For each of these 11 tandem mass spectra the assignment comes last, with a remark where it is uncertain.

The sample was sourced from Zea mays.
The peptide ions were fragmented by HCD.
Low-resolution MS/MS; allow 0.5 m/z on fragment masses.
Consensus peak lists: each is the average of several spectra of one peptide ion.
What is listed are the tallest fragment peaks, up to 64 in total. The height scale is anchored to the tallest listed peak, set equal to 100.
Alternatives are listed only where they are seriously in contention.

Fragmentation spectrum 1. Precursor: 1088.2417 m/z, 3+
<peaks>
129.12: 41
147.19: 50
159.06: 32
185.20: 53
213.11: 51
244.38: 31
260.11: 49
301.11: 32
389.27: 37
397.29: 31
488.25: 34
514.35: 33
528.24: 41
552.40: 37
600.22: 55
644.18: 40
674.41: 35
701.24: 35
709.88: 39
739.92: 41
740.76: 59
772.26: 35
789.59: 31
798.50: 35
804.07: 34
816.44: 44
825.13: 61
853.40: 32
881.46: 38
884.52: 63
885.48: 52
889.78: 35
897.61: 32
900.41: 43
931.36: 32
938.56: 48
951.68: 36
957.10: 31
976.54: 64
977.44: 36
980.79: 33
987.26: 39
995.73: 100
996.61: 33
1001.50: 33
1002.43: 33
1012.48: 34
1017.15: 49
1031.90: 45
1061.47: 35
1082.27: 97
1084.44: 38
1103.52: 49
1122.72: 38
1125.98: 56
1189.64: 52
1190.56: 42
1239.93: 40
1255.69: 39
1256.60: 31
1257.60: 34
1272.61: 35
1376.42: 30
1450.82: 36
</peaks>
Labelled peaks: y(1) +K at 147.19, y(2) +L at 260.11, y(4) +ID at 488.25, y(6) +SV at 674.41, y(8) +PL at 884.52, y(9) +Q at 1012.48, y(11) +PY at 1272.61, b(2) +LV at 213.11, b(5) +YHS at 600.22, b(7) +AT at 772.26, b(15)^2 at 739.92, b(16)^2 +V at 789.59, b(17)^2 +A at 825.13, b(18)^2 +L at 881.46, b(19)^2 +N at 938.56, b(22)^2 +N(+0.98)PY at 1125.98, a(2) at 185.20, p-H2O^3 at 1082.27
Candidates:
  LVYHSATSSAGPLHGVALNN(+0.98)PYQPLSVIDLK - leaning
  LVYHSATSSAGPLHGVALN(+0.98)NPYQPLSVIDLK - doubtful
The peaks do not settle the modification site.

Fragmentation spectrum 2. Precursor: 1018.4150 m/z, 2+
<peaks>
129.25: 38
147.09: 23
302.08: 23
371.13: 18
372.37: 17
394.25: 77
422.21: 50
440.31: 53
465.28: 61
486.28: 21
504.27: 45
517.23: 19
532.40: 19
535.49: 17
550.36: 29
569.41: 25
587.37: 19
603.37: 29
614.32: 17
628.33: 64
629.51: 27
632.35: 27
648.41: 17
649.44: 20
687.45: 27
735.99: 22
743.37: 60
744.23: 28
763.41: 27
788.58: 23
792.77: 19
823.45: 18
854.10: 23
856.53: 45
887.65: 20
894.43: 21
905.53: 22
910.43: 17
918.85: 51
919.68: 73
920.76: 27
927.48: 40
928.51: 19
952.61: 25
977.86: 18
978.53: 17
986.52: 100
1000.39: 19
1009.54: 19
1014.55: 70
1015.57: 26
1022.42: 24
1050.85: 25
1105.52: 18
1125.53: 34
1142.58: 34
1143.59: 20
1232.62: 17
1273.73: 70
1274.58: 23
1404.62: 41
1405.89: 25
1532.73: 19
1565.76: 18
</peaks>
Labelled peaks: y(1) +K at 147.09, y(3) +C(+57.02)S at 394.25, y(4) +A at 465.28, y(5) +Y at 628.33, y(6) +D at 743.37, y(7) +I at 856.53, y(8) +A at 927.48, y(9) +S at 1014.55, y(10) +Q at 1142.58, y(11) +M at 1273.73, y(12) +M at 1404.62, y(13) +Q at 1532.73, b(3) +PGM(+15.99) at 302.08, b(5) +SD at 504.27, b(6) +Q at 632.35, b(7) +M at 763.41, b(8) +M at 894.43, b(9) +Q at 1022.42, y(1)-H2O at 129.25, y(8)-NH3 at 910.43, y(10)-NH3 at 1125.53, b(4)-H2O at 371.13, b(5)-H2O at 486.28, b(6)-H2O at 614.32, p-H2O^2 at 1009.54, y(5)+i at 629.51, y(6)+i at 744.23, y(8)+i at 928.51, y(9)+i at 1015.57, y(10)+i at 1143.59, y(11)+i at 1274.58
Candidates:
  PGM(+15.99)SDQMMQSAIDYAC(+57.02)SK - confident
Formula: C81H130N22O31S4 | Monoisotopic mass: 2034.8155 Da | Cleavages seen: 13 of 17 | Stretches of unproven order: P1-M3, S4-D5, C16-S17

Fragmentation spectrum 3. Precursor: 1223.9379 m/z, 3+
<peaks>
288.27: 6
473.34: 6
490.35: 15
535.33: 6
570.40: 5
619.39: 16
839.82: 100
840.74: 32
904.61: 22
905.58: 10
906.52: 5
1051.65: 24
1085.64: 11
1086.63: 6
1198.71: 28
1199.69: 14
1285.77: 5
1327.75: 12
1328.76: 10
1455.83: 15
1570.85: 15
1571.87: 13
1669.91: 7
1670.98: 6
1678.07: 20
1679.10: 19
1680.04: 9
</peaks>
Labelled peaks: y(2) +LR at 288.27, y(4) +DS at 490.35, y(5) +E at 619.39, y(8) +TLA at 904.61, y(9) +F at 1051.65, y(10) +F at 1198.71, y(11) +E at 1327.75, y(13) +DQ at 1570.85, y(14) +V at 1669.91, y(4)-NH3 at 473.34, y(12) or b(14) at 1455.83, y(8)+i at 905.58, y(10)+i at 1199.69, y(11)+i at 1328.76, y(13)+i at 1571.87, y(14)+i at 1670.98
Candidates:
  LN(+0.98)AATVAFLLEHSSAEVVM(+15.99)VDQEFFTLAEDSLR - tentative
  LNAATVAFLLEHSSAEVVM(+15.99)VDQ(+0.98)EFFTLAEDSLR - doubtful
The peaks do not settle the modification site.

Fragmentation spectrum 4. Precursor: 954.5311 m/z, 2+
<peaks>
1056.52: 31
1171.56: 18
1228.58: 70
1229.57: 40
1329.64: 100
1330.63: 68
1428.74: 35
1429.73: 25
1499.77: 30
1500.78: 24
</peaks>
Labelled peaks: y(10) at 1056.52, y(11) +D at 1171.56, y(12) +G at 1228.58, y(13) +T at 1329.64, y(14) +V at 1428.74, y(15) +A at 1499.77, y(12)+i at 1229.57, y(13)+i at 1330.63, y(14)+i at 1429.73, y(15)+i at 1500.78
Candidates:
  LVPVAVTGDQDVALAGVQR - fairly confident
Formula: C83H142N24O27 | Monoisotopic mass: 1907.0476 Da | Cleavages seen: 6 of 18 | Stretches of unproven order: L1-V4, Q10-R19

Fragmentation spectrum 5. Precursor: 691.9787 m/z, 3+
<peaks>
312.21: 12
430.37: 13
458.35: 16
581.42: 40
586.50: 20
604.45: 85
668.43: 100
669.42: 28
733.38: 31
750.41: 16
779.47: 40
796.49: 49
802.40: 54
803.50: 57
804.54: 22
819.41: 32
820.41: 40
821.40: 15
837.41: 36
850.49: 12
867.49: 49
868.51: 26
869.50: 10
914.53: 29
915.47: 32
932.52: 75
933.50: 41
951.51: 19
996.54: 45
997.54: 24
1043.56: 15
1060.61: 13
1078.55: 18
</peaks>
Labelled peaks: y(5) at 581.42, y(6) +S at 668.43, y(7) +Q at 796.49, y(8) +A at 867.49, y(9) +E at 996.54, b(6) at 750.41, b(7) +S at 837.41, b(9) +LQ at 1078.55, b(10)^2 +E at 604.45, y(8)-NH3 at 850.49, b(6)-NH3 at 733.38, b(7)-H2O at 819.41, b(7)-NH3 at 820.41, b(8)-H2O at 932.52, b(9)-H2O at 1060.61, y(6)+i at 669.42, b(7)-NH3+i at 821.40, y(8)+i at 868.51, b(8)-H2O+i at 933.50, y(9)+i at 997.54
Candidates:
  QSM(+15.99)HYSSLQEAQSSLSM(+15.99)K - fairly confident
Formula: C84H136N24O33S2 | Monoisotopic mass: 2072.9143 Da | Cleavages seen: 7 of 17 | Stretches of unproven order: Q1-S6, L8-Q9, S14-K18

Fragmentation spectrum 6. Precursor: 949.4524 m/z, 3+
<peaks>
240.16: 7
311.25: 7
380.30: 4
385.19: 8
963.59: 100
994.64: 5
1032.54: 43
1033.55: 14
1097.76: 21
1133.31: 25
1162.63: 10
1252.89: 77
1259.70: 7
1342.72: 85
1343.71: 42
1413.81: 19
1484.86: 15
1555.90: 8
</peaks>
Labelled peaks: y(8) at 1032.54, y(12) at 1342.72, y(13) +A at 1413.81, y(14) +A at 1484.86, y(15) +A at 1555.90, y(24)^2 at 1133.31, y(27)^2 +PAA at 1252.89, y(23)^2 or b(13) at 1097.76, y(8)+i at 1033.55, y(12)+i at 1343.71
Candidates:
  MNPPAAAASTGAGGHAAAPAAAPEYAHYPR - fairly confident
Formula: C124H184N38O38S | Monoisotopic mass: 2845.3354 Da | Cleavages seen: 7 of 29 | Stretches of unproven order: M1-P3, P4-A6, A7-H15, P19-A22, P23-R30

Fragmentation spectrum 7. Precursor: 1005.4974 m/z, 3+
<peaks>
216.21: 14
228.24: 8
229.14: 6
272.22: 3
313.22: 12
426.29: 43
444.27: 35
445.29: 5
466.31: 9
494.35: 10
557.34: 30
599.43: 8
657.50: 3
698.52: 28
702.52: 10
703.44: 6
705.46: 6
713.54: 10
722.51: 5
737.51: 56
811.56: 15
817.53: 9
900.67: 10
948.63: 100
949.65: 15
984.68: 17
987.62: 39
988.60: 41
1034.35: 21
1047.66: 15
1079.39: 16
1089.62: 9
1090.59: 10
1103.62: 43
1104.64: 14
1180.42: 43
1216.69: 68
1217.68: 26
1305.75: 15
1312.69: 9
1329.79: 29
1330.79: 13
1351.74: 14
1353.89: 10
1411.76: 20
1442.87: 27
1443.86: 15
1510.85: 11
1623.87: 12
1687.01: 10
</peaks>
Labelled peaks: y(5)^2 at 272.22, y(7) +PP at 737.51, y(9) +PN at 948.63, y(10) +V at 1047.66, y(12) +EE at 1305.75, y(13) +H at 1442.87, y(20)^2 at 1079.39, y(22)^2 +SD at 1180.42, b(2) +MP at 229.14, b(5) +SQI at 557.34, b(11) at 1216.69, b(18)^2 at 984.68, b(19)^2 +V at 1034.35, y(4) or b(4) at 444.27, y(9)+i at 949.65, b(11)+i at 1217.68, y(13)+i at 1443.86
Candidates:
  MPSQIVSDTQESGVIHEEVPNPPVEAPK - fairly confident
Formula: C130H208N34O46S | Monoisotopic mass: 3013.4703 Da | Cleavages seen: 11 of 27 | Stretches of unproven order: M1-P2, S3-I5, S7-D8, T9-E11, S12-I15, P20-N21, V24-K28

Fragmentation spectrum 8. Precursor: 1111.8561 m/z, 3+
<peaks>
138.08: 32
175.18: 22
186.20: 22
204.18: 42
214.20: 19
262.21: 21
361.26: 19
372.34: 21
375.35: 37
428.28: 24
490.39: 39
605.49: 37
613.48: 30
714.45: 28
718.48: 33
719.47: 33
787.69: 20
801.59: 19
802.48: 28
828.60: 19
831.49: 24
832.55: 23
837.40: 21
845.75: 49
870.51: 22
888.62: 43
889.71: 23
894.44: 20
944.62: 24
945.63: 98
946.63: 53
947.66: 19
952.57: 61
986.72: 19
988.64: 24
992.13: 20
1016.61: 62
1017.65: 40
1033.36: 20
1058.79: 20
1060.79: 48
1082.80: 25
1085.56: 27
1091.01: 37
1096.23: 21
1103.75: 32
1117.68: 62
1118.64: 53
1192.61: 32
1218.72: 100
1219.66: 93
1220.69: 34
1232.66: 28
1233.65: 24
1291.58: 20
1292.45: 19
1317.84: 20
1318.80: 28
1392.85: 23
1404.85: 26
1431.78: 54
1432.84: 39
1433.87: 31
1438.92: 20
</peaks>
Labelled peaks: y(1) +R at 175.18, y(2) +S at 262.21, y(3) +I at 375.35, y(4) +D at 490.39, y(5) +D at 605.49, y(6) +L at 718.48, y(7) +L at 831.49, y(8) +G at 888.62, y(9) +G at 945.63, y(10) +N(+0.98) at 1060.79, y(11) +G at 1117.68, y(12) +T at 1218.72, y(13) +V at 1317.84, y(14) +N at 1431.78, b(4) at 428.28, b(6) +GQ at 613.48, b(7) +T at 714.45, b(8) +S at 801.59, b(11) +SGA at 1016.61, b(12) +S at 1103.75, b(13) +E at 1232.66, b(18)^2 at 845.75, b(22)^2 at 1058.79, b(12)-H2O at 1085.56, a(11) at 988.64, b(9)-H2O or y(8)-H2O at 870.51, y(8)+i at 889.71, y(9)+i at 946.63, b(11)+i at 1017.65, y(11)+i at 1118.64, y(12)+i at 1219.66, b(13)+i at 1233.65, y(14)+i at 1432.84
Candidates:
  RAAEGQTSSGASEGNTNANVNVTGN(+0.98)GGLLDDISR - confident
Formula: C131H217N45O57 | Monoisotopic mass: 3332.5465 Da | Cleavages seen: 22 of 33 | Stretches of unproven order: R1-E4, G5-Q6, S9-A11, G14-A18, N19-V20

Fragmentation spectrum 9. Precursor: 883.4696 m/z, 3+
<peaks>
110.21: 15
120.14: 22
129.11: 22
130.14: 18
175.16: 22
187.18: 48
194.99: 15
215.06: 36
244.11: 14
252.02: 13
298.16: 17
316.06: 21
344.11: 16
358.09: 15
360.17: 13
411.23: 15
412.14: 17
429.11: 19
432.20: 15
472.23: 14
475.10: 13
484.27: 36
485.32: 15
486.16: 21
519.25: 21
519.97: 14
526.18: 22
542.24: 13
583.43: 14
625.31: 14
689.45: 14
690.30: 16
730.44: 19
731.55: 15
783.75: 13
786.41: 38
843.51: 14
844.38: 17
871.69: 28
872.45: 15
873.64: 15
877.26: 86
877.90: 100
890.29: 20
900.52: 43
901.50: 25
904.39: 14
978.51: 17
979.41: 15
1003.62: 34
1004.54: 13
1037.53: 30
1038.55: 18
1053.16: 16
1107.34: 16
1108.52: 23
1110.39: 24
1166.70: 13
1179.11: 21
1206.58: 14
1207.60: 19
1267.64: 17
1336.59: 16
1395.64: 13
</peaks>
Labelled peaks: y(1) +R at 175.16, y(4) +PVI at 484.27, y(5) +V at 583.43, y(6) +F at 730.44, y(7) +L at 843.51, y(8) +G at 900.52, y(9) +H at 1037.53, y(9)^2 at 519.25, y(10) +E at 1166.70, y(11) +T at 1267.64, y(12) +Q at 1395.64, y(14)^2 +AV at 783.75, y(16)^2 +NV at 890.29, y(18)^2 +NI at 1003.62, y(19)^2 +V at 1053.16, y(21)^2 +HN(+0.98) at 1179.11, y(21)^3 at 786.41, b(3) +QYH at 429.11, b(3)^2 at 215.06, b(9)^2 at 542.24, b(3)-H2O at 411.23, b(3)-NH3 at 412.14, b(4)-H2O at 526.18, y(12)-H2O^2 or b(18)^3 at 689.45, p-H2O^3 at 877.26, F immonium at 120.14, y(4)+i at 485.32, y(8)+i at 901.50, y(9)+i at 1038.55
Candidates:
  QYHN(+0.98)VNINVAVQTEHGLFVPVIR - tentative
  QYHNVNIN(+0.98)VAVQTEHGLFVPVIR - doubtful
  QYHNVN(+0.98)INVAVQTEHGLFVPVIR - doubtful
The peaks do not settle the modification site.

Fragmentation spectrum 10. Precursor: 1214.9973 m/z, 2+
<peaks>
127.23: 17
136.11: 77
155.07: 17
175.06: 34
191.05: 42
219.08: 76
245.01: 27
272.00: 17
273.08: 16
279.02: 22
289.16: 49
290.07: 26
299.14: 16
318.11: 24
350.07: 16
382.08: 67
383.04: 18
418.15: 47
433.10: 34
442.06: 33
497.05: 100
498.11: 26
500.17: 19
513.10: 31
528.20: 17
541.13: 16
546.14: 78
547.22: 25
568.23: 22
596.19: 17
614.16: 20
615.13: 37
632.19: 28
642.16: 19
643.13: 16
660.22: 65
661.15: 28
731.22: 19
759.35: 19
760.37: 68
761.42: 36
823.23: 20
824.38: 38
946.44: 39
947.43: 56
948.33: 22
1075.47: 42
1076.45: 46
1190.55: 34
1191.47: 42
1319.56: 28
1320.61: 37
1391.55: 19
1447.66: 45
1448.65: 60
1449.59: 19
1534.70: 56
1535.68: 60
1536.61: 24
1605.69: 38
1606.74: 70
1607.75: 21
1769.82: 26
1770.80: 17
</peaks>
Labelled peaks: y(1) +R at 175.06, y(2) +N at 289.16, y(3) +E at 418.15, y(4) +Q(+0.98) at 547.22, y(6) +TL at 761.42, y(7) +W at 947.43, y(8) +E at 1076.45, y(9) +D at 1191.47, y(10) +E at 1320.61, y(11) +A at 1391.55, y(12) +G at 1448.65, y(13) +S at 1535.68, y(14) +A at 1606.74, y(15) +Y at 1769.82, b(2) +M(+15.99)A at 219.08, b(3) +Y at 382.08, b(4) +D at 497.05, b(6) +YY at 823.23, y(13)-H2O^2 at 759.35, b(5)-H2O at 642.16, a(2) at 191.05, a(5) at 632.19, b(5) or y(5) at 660.22, Y immonium at 136.11, b(3)+i at 383.04, b(4)+i at 498.11, y(7)+i at 948.33, y(12)+i at 1449.59, y(13)+i at 1536.61, y(14)+i at 1607.75, y(15)+i at 1770.80
Candidates:
  M(+15.99)AYDYYASGAEDEWTLQ(+0.98)ENR - fairly confident
  M(+15.99)AYDYYASGAEDEWTLQEN(+0.98)R - doubtful
The peaks do not settle the modification site.
Formula: C105H145N25O40S | Monoisotopic mass: 2427.9801 Da | Cleavages seen: 17 of 19 | Stretches of unproven order: M1-A2, T15-L16

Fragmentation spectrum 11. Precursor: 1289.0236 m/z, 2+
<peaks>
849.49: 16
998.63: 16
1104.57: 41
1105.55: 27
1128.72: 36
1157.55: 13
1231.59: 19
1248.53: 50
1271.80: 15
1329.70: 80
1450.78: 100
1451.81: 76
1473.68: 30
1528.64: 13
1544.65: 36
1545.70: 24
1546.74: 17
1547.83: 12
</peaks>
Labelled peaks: y(8) at 849.49, y(11) +APS at 1104.57, y(13) +PQ at 1329.70, y(15) +GC(+57.02) at 1546.74, b(11) at 1248.53, b(13) +PQ at 1473.68, b(14) +A at 1544.65, b(11)-NH3 at 1231.59, y(11)+i at 1105.55, b(14)+i at 1545.70, y(15)+i at 1547.83
Candidates:
  NC(+57.02)GHC(+57.02)SDLSGC(+57.02)PQAPSNIEGDSSK - fairly confident
Formula: C99H157N33O42S3 | Monoisotopic mass: 2576.0326 Da | Cleavages seen: 5 of 23 | Stretches of unproven order: N1-S9, G10-C11, P12-Q13, P15-S16, N17-K24